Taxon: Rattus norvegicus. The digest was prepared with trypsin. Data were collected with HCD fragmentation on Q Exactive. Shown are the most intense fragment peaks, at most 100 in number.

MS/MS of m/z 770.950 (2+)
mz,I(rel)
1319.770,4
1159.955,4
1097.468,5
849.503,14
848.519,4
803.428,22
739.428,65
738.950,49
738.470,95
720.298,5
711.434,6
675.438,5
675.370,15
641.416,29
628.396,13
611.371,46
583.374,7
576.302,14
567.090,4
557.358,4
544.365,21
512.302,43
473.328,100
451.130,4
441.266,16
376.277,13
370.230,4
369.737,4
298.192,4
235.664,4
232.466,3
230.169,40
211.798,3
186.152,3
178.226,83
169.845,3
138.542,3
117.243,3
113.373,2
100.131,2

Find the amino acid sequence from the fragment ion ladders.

The neutral mass is 1539.885 Da for the 2+ precursor at m/z 770.950.

y-ion series, C-terminus onward, starting at 19.018 (water plus a proton):
y1 376.277: +357.259 = K(+229.16)
y2 473.328: +97.051 = P
y3 544.365: +71.037 = A
y4 641.416: +97.051 = P
y5 738.470: +97.054 = P
MH+ minus the last y ion: 802.42 = a gap, not read here

Reading from the N-terminal end, the b series starts at a proton (1.007):
b ion 576.302: +575.295 = a gap, not read here
b ion 675.370: +99.068 = V
b ion 803.428: +128.058 = Q

That gives [gap 575.295]VQPPAPK(+229.16); these steps do not settle the rest.

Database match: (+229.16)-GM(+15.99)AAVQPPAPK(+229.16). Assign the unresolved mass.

575.295 Da is (+229.16)-GM(+15.99)AA, whose residues add up to 575.294.
Whole peptide: calculated 1539.885 Da, measured 1539.885.

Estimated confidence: 0.99
What each peak is: y1 at 376.277; y2 at 473.328; y3 at 544.365; y4 at 641.416; y5 at 738.470; y5++ at 369.737; b4 at 576.302; b5 at 675.370; b6 at 803.428; y6-NH3 at 849.503; b2-CH4SO at 370.230; b3-CH4SO at 441.266; b4-CH4SO at 512.302; b5-CH4SO at 611.371; b6-CH4SO at 739.428; prec-CH4SO++ at 738.950; whole tag at 230.169